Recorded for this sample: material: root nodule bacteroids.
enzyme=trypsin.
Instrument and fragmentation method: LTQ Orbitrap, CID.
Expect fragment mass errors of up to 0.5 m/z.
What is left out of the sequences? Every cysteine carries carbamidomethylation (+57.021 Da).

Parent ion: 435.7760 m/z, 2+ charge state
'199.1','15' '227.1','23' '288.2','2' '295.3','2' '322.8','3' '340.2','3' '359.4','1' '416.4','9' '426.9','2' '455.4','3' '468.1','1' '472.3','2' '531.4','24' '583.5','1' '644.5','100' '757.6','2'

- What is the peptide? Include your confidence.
  LLIDGALR, probability 0.99

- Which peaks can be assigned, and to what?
  288.2: y2 +LR
359.4: y3 +A
416.4: y4 +G
531.4: y5 +D
644.5: y6 +I
322.8: y6++
757.6: y7 +L
340.2: b3 +LLI
455.4: b4 +D
583.5: b6 +GA
199.1: a2
426.9: precursor-H2O++

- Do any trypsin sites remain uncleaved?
  No.